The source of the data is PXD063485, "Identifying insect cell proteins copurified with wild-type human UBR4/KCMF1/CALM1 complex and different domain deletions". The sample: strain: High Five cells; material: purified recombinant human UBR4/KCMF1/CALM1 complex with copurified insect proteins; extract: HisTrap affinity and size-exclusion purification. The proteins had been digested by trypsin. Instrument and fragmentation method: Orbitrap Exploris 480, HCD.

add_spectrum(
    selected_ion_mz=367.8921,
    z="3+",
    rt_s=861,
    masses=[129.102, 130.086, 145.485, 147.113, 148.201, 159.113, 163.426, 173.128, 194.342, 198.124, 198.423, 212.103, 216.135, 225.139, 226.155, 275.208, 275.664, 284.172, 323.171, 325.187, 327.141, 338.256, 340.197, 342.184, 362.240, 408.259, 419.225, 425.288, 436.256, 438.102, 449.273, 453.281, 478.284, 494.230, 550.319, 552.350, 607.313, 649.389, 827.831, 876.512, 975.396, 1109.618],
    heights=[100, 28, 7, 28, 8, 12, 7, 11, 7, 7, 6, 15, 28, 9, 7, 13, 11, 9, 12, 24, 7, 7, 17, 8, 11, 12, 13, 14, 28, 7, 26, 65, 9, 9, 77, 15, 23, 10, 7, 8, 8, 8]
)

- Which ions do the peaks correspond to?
    147.113 y1 +K
  275.208 y2 +K
  362.240 y3 +S
  449.273 y4 +S
  225.139 y4++
  550.319 y5 +T
  275.664 y5++
  649.389 y6 +V
  876.512 y8 +NL
  226.155 b2 +KP
  340.197 b3 +N
  453.281 b4 +L
  552.350 b5 +V
  478.284 b9++
  129.102 y1-H2O
  130.086 y1-NH3
  216.135 y4-H2O++
  323.171 b3-NH3
  436.256 b4-NH3
  425.288 a4
  212.103 int(PN)
  325.187 int(PNL)

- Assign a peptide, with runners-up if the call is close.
    KPNLVTSSKK | 0.99

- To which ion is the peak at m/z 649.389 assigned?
  For m/z 649.389, the assignment is y6: the last 6 residues (VTSSKK), charge 1+.

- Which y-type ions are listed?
  y1, y2, y3, y4, y5, y6 and y8.